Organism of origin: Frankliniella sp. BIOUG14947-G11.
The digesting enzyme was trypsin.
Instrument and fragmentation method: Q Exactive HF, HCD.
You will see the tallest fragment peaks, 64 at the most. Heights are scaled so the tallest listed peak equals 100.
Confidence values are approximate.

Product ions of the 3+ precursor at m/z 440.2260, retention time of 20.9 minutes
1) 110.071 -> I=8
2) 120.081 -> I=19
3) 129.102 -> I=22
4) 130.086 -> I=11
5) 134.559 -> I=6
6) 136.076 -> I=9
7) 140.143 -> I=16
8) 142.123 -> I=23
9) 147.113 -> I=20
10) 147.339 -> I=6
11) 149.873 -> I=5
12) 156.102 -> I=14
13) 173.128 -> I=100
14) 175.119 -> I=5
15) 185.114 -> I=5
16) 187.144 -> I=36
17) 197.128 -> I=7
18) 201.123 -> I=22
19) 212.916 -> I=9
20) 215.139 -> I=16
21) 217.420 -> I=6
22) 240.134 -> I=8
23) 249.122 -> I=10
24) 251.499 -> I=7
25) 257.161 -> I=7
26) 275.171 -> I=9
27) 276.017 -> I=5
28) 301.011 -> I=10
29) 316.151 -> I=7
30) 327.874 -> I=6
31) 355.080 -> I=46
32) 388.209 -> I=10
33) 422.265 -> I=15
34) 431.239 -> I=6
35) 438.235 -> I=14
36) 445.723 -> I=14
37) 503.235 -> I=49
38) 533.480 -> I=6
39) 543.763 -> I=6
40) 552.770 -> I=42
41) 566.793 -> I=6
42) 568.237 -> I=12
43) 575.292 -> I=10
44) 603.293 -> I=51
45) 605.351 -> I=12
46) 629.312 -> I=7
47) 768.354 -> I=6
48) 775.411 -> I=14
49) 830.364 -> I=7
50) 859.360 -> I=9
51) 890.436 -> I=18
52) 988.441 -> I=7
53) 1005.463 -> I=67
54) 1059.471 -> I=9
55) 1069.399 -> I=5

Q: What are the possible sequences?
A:
- ITVDDK(lac)HYQK [0.90]

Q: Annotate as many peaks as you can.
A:
m/z 110.07: Imm-H
m/z 129.10: y(1)-H2O
m/z 130.09: y(1)-NH3
m/z 136.08: Imm-Y
m/z 147.11: y(1)
m/z 173.13: int(TV-CO)
m/z 187.14: a(2)
m/z 197.13: b(2)-H2O
m/z 201.12: int(TV)
m/z 215.14: b(2)
m/z 257.16: y(2)-H2O
m/z 275.17: y(2)
m/z 316.15: int(DK(lac))
m/z 388.21: y(5)++
m/z 438.24: y(3)
m/z 445.72: y(6)++
m/z 503.24: y(7)++
m/z 543.76: y(8)-H2O++
m/z 552.77: y(8)++
m/z 568.24: int(DDK(lac)H)
m/z 575.29: y(4)
m/z 603.29: y(9)++
m/z 775.41: y(5)
m/z 890.44: y(6)
m/z 988.44: y(7)-NH3
m/z 1005.46: y(7)